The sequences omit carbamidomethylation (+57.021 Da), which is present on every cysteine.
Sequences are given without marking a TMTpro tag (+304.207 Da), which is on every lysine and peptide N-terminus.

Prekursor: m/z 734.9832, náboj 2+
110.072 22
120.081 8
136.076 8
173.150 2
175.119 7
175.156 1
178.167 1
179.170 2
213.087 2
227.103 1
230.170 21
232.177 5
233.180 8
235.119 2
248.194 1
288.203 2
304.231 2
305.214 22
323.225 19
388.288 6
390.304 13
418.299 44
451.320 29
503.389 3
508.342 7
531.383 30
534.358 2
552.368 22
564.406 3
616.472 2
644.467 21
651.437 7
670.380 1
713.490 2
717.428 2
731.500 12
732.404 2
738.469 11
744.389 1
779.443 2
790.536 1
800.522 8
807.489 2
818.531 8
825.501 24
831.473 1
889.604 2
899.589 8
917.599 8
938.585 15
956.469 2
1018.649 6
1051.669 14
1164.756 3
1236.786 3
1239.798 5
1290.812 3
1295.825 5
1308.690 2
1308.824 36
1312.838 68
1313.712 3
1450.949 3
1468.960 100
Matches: {"LLLSSVTK": 0.99}
Error: -0.2 ppm; Share of listed intensity explained: 60%; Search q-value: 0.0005; Protein: Alpha-catulin (CTNNAL1, A0A9F5INV2); Organism: Python bivittatus; Order not fixed by the main ion series: none
Ions assigned: 1468.96: precursor+, 418.30: b1+, 531.38: b2+, 451.32: y1+, 825.50: y5+, 552.37: y2+, 305.21: tag ion, 644.47: b3+, 938.59: y6+, 1051.67: y7+, 390.30: a1+, 731.50: b4+, 738.47: y4+, 818.53: b5+, 917.60: b6+, 899.59: b6-H2O+, 800.52: b5-H2O+, 651.44: y3+, 1018.65: b7+, 503.39: a2+, 616.47: a3+, 534.36: y2-H2O+, 713.49: b4-H2O+, 807.49: y5-H2O+, 889.60: a6+, 790.54: a5+

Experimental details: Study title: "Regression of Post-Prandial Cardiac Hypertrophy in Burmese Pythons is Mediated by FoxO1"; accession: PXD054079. Sample origin: Python bivittatus. Proteolysis was carried out with trypsin. The measurements were made on Q Exactive HF-X. Peaks come from MaxQuant's processed lists, in which most multiply charged fragments are given as 1+.